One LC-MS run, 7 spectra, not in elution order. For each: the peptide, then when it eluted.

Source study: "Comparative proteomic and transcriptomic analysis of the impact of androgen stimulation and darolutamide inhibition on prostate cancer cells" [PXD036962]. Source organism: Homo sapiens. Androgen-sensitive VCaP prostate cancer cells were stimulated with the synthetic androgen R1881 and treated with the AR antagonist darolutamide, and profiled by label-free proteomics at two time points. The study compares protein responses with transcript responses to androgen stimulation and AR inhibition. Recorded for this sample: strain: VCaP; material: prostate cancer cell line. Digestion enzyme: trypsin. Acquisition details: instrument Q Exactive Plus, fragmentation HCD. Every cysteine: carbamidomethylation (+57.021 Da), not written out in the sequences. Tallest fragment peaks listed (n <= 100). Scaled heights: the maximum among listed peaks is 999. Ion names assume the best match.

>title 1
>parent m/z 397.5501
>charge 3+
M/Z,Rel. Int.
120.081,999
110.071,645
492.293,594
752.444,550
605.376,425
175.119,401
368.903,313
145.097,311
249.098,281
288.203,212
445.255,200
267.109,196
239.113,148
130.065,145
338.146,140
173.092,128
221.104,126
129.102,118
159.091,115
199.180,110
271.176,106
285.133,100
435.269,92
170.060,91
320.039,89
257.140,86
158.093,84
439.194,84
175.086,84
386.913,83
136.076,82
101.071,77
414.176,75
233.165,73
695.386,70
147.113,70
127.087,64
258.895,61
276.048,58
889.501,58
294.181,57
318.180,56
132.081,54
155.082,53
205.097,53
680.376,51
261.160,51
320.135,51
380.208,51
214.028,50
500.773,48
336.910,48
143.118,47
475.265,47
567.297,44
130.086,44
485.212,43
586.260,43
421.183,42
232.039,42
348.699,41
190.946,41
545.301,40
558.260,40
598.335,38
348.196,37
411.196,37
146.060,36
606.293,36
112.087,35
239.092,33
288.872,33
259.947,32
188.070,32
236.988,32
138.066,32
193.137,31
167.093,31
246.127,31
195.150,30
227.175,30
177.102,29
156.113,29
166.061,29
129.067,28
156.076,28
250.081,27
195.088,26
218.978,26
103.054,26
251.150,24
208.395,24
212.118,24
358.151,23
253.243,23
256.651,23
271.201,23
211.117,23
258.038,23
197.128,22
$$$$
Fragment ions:
imm(H): 110.071
imm(R-NH3): 112.087
imm(F): 120.081
a2: 145.097
b2-H2O: 155.082
y1-NH3: 158.093
b2: 173.092
y1: 175.119
internal GF-CO: 177.102
internal GF: 205.097
internal FL-CO: 233.165
internal EH-CO: 239.113
internal EH-H2O: 249.098
internal HF-CO: 257.140
internal FL: 261.160
internal EH: 267.109
y2-NH3: 271.176
internal HF: 285.133
y2: 288.203
internal FLG: 318.180
internal AEH-H2O: 320.135
internal AEH: 338.146
a4: 411.196
internal EHF: 414.176
b4-H2O: 421.183
y3: 435.269
b4: 439.194
y7++: 445.255
y4-NH3: 475.265
internal AEHF: 485.212
y4: 492.293
y8-H2O++: 500.773
b5: 586.260
y5: 605.376
y6: 752.444
y7: 889.501
Match: TAEHFLGFLR [firm]
Elution time: 66.7 minutes

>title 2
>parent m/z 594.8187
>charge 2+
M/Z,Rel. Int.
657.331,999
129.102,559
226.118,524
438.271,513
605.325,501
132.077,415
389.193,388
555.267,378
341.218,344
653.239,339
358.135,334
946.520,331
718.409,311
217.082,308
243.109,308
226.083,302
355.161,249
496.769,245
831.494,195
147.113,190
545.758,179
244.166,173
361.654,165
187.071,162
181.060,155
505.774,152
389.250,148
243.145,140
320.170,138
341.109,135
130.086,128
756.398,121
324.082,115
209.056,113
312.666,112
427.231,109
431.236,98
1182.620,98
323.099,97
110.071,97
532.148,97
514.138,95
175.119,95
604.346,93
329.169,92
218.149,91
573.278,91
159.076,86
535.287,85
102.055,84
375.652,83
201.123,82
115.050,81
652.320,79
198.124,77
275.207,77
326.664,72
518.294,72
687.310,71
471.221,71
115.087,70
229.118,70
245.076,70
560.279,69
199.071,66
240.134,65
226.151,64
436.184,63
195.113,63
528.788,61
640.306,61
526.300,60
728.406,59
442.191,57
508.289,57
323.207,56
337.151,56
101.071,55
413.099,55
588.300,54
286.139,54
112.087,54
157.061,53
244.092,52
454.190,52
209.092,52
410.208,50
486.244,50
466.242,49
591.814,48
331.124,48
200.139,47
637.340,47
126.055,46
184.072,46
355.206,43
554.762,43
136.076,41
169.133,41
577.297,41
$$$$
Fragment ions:
imm(Q): 101.071
imm(E): 102.055
y1-H2O: 129.102
y1-NH3: 130.086
y1: 147.113
b2-NH3: 226.083
b2: 243.109
y2: 275.207
internal SEN: 331.124
b3-NH3: 341.109
b3: 358.135
y3: 389.250
b4-NH3: 454.190
b4: 471.221
y4: 518.294
y9-H2O++: 528.788
y5-NH3: 588.300
y5: 605.325
y6: 718.409
y7: 831.494
y8: 946.520
Match: NQDLISENKK [firm]
Elution time: 24.4 minutes

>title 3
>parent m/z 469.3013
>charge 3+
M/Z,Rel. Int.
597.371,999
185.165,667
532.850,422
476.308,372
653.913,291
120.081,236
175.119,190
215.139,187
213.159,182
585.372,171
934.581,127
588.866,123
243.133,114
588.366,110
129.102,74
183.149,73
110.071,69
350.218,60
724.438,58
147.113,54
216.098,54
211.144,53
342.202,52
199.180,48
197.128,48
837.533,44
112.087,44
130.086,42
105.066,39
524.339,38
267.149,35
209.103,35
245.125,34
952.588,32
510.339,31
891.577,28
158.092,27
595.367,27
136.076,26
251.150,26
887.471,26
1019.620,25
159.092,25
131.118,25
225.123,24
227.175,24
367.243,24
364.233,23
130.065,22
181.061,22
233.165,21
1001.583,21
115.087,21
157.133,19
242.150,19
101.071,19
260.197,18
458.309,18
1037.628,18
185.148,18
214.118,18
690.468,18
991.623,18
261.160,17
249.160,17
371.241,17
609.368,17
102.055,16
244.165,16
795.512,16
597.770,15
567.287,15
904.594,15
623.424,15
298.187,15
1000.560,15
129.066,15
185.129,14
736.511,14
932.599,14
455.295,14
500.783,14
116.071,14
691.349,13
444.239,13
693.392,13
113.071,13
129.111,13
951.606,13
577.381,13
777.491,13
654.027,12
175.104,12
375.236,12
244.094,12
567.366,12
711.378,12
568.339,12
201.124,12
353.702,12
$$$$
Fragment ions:
imm(E): 102.055
imm(R-NH3): 112.087
y1-NH3: 158.092
y1: 175.119
internal LP-CO: 183.149
a2: 185.165
internal LL-CO: 199.180
internal LS: 201.124
internal LP: 211.144
b2: 213.159
internal IE-CO: 215.139
internal IE-H2O: 225.123
internal LL: 227.175
internal IE: 243.133
y2-NH3: 245.125
b3: 342.202
internal PLR: 367.243
y6++: 371.241
y3: 375.236
y8++: 476.308
y9-NH3++: 524.339
y9++: 532.850
y5-H2O: 567.366
y5-NH3: 568.339
internal PLRPL: 577.381
y5: 585.372
y10-H2O++: 588.366
y10-H2O++ isotope: 588.866
y10++: 597.371
y11++: 653.913
internal PLRPLL: 690.468
y7-NH3: 837.533
y8-NH3: 934.581
y8: 951.606
Match: VIELPLRPLLSR [firm]
Elution time: 76.5 minutes

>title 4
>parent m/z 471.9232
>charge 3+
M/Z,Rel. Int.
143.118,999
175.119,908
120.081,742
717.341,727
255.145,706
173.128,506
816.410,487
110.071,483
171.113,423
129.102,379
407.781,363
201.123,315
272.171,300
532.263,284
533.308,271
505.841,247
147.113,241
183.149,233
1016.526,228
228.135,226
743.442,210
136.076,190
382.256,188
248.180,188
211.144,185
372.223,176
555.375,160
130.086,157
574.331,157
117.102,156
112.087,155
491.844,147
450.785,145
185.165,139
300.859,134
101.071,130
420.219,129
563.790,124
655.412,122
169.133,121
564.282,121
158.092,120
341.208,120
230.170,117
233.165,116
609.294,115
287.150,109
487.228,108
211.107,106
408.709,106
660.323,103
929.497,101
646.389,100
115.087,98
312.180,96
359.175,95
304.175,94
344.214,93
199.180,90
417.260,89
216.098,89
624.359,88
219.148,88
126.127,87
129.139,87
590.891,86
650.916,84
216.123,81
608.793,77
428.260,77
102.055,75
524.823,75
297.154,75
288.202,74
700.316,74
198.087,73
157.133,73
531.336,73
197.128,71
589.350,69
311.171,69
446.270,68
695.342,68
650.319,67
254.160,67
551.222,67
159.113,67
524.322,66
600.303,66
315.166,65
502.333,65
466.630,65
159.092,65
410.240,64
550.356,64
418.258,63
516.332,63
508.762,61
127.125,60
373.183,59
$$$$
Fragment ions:
imm(Q): 101.071
imm(H): 110.071
imm(R-NH3): 112.087
imm(Y): 136.076
a2: 143.118
y1-NH3: 158.092
b2: 171.113
y1: 175.119
internal VQS-H2O: 297.154
y2: 312.180
internal VQS: 315.166
y6++: 359.175
y7++: 408.709
y9++: 508.762
y4: 532.263
y10-H2O++: 563.790
y10-NH3++: 564.282
y5: 660.323
y6-NH3: 700.316
y6: 717.341
y7: 816.410
y8: 929.497
y9: 1016.526
Match: GIVQSIVGQGYHR [firm]
Elution time: 56.3 minutes

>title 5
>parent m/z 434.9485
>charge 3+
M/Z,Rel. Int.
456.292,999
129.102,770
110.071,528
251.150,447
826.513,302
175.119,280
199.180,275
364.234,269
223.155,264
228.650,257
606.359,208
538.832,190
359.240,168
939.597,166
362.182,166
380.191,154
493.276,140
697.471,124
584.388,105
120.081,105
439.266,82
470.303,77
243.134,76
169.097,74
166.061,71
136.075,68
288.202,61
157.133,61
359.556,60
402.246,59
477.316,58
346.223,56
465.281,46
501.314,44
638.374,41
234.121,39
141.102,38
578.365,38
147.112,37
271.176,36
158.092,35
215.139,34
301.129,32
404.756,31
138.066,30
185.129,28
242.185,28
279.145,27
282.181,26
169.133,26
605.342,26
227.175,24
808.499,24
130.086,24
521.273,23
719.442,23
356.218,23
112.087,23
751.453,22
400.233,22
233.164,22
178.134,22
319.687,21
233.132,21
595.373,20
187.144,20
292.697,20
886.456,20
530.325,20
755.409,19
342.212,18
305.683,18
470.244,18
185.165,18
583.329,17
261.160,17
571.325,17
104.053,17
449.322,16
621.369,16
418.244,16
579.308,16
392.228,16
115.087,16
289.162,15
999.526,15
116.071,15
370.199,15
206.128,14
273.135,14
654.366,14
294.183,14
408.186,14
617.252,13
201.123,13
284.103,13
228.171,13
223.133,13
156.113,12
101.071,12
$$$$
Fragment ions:
imm(H): 110.071
imm(R-NH3): 112.087
internal PA-CO: 141.102
internal AI-CO: 157.133
y1-NH3: 158.092
internal PA: 169.097
y1: 175.119
internal AI: 185.129
a2: 199.180
internal LE-CO: 215.139
internal IH-CO: 223.155
b2: 227.175
y4++: 228.650
internal IK: 242.185
internal LE: 243.134
internal IH: 251.150
y2-NH3: 271.176
internal PAI: 282.181
y2: 288.202
y5++: 292.697
y3-NH3: 342.212
b3-H2O: 346.223
internal LEI: 356.218
y3: 359.240
y9+++: 359.556
internal HLE-H2O: 362.182
b3: 364.234
internal HLE: 380.191
y7-H2O++: 404.756
y4-NH3: 439.266
a4: 449.322
y4: 456.292
y8++: 470.303
b4: 477.316
internal IHLE: 493.276
y9++: 538.832
a5: 578.365
y5: 584.388
y10++: 595.373
b5: 606.359
y6: 697.471
b6: 719.442
y7-H2O: 808.499
y7: 826.513
y8: 939.597
Match: LIHLEIKPAIR [firm]
Elution time: 54.6 minutes

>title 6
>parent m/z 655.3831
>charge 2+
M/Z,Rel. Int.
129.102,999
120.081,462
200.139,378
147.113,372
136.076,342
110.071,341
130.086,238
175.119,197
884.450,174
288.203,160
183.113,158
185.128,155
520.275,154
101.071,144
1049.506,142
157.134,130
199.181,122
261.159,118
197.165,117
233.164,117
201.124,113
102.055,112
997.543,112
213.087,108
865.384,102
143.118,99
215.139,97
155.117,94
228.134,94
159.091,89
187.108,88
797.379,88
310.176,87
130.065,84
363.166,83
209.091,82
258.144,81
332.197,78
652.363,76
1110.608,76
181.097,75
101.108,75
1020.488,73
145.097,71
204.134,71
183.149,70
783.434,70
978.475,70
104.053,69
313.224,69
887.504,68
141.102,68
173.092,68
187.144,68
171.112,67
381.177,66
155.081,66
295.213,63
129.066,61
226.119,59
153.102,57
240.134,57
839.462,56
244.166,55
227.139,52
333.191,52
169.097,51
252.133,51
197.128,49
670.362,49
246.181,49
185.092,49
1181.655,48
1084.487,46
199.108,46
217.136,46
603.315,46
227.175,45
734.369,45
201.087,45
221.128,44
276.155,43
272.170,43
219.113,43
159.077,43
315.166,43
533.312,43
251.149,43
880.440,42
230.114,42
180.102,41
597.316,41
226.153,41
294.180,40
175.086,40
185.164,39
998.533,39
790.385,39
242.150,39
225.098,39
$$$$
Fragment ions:
imm(Q): 101.071
a1: 101.108
imm(M): 104.053
y1-H2O: 129.102
y1-NH3: 130.086
imm(Y): 136.076
y1: 147.113
b2-NH3: 183.113
b2: 200.139
b3-H2O: 295.213
y2: 310.176
b3: 313.224
y5: 652.363
y7: 884.450
b8: 887.504
y8: 997.543
y9: 1110.608
y10: 1181.655
Match: KAILTMTQLYK [firm]
Elution time: 57.2 minutes

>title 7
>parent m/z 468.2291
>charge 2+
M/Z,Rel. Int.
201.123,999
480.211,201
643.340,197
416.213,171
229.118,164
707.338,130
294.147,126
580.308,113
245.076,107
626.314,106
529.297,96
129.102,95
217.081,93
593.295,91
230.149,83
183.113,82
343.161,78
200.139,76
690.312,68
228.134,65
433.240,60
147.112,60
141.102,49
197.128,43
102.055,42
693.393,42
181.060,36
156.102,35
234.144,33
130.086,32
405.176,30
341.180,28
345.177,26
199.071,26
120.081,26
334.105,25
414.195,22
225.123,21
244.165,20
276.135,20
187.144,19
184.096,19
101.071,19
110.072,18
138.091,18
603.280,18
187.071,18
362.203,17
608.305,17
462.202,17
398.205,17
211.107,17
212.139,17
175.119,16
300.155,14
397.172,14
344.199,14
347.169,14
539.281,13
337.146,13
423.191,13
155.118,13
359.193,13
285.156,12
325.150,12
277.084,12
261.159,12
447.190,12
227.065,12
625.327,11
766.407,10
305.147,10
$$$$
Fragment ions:
imm(E): 102.055
y1-H2O: 129.102
y1-NH3: 130.086
y1: 147.112
internal GE: 187.071
internal LN-CO: 200.139
a2: 201.123
b2-H2O: 211.107
internal LN: 228.134
b2: 229.118
y2-CH4SO: 230.149
y2-H2O: 276.135
internal EM[+15.9949]: 277.084
internal NLG: 285.156
y2: 294.147
internal LGE: 300.155
b3-H2O: 325.150
internal GEM[+15.9949]: 334.105
b3: 343.161
y3-CH4SO: 359.193
y3-H2O: 405.176
internal NLGE: 414.195
y4-CH4SO: 416.213
y3: 423.191
internal LGEM[+15.9949]: 447.190
y4-H2O: 462.202
y4: 480.211
y5-CH4SO: 529.297
y5: 593.295
y6-CH4SO: 643.340
y6-NH3: 690.312
y6: 707.338
Match: DLNLGEM[+15.9949]K [firm]
Elution time: 38.0 minutes